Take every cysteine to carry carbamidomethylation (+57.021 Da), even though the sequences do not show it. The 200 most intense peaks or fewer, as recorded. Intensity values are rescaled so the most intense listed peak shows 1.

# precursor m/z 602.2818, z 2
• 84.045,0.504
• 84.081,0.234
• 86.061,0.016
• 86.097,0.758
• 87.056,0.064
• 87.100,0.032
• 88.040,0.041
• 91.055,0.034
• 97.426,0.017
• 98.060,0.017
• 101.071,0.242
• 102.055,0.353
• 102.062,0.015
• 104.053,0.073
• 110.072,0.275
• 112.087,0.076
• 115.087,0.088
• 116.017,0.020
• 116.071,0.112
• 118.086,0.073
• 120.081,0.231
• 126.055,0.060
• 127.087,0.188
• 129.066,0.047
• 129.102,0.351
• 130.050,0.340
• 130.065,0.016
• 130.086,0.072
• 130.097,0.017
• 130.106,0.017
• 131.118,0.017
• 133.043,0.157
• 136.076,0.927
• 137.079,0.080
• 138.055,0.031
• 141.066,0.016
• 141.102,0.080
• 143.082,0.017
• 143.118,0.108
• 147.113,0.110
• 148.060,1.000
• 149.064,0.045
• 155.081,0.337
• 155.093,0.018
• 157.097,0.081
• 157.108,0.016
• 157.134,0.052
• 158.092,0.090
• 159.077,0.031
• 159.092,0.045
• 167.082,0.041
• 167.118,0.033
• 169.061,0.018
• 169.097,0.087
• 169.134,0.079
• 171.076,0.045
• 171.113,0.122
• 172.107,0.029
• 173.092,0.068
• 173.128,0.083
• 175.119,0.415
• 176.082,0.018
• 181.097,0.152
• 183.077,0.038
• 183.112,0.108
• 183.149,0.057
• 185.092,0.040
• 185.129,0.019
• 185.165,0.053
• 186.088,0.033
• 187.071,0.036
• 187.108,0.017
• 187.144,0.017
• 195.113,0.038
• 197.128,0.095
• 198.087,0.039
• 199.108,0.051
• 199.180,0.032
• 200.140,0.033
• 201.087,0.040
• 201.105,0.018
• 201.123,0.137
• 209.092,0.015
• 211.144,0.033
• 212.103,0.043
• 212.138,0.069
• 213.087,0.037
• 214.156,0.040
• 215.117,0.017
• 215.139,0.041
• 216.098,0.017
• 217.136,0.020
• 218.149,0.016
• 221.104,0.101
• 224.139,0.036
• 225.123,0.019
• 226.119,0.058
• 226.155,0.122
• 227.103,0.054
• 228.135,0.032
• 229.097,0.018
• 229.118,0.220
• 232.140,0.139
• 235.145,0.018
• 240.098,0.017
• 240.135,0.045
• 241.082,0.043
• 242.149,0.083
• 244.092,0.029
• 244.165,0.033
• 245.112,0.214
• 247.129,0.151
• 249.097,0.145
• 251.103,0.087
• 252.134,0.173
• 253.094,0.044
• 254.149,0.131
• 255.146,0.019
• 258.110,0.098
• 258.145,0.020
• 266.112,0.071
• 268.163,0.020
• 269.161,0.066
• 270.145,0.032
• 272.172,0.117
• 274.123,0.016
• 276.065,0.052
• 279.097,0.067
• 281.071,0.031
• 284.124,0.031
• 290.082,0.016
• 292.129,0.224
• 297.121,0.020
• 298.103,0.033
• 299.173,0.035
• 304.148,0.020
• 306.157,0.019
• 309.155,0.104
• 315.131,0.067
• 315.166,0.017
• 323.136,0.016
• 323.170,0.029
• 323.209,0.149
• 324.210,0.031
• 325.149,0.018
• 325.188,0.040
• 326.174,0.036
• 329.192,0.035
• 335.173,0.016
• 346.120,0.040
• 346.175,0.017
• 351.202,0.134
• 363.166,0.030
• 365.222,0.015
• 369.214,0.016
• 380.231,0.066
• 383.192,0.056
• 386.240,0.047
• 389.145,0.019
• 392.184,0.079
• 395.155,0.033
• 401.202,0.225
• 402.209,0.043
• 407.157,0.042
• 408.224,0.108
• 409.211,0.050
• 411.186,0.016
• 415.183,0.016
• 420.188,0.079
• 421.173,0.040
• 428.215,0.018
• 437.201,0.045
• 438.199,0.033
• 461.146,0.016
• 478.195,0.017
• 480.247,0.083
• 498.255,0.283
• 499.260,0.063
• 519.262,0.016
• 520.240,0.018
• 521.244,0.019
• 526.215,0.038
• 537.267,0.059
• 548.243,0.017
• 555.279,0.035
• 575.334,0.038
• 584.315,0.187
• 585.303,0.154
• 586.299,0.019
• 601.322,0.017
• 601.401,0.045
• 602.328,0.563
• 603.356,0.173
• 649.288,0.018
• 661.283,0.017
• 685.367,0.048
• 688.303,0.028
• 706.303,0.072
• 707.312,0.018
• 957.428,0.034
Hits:
1. LDYQEGPPGVE (99%)
Molecular formula: C53H78N12O20; Precursor error: +2.9 ppm; Cleavages seen: 9 of 10; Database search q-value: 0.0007; Species: Homo sapiens; Precursor neutral mass: 1202.549 Da
Interpreted peaks:
mz,ion
84.045,immonium E-H2O
86.097,immonium L/I
87.100,immonium L/I isotope
88.040,immonium D
101.071,immonium Q
102.055,immonium E
130.050,y1-H2O
136.076,immonium Y
137.079,immonium Y isotope
148.060,y1
149.064,y1 isotope
201.123,a2
229.118,b2
247.129,y2
252.134,int. GPP
254.149,int. PGV
266.112,int. EGP-H2O
284.124,int. EGP
297.121,int. QEG-H2O
304.148,y3
309.155,int. GPPG
315.131,int. QEG
351.202,int. PPGV
383.192,y4-H2O
392.184,b3
401.202,y4
402.209,y4 isotope
407.157,int. DYQ
421.173,int. YQE
478.195,int. YQEG
480.247,y5-H2O
498.255,y5
499.260,y5 isotope
520.240,b4
537.267,y6-H2O
555.279,y6
649.288,b5
706.303,b6
707.312,b6 isotope
957.428,b9

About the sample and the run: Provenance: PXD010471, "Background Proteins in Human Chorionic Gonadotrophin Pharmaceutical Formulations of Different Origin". The sample analysed here came from Homo sapiens. The protease here was trypsin. Acquisition: HCD on Q Exactive.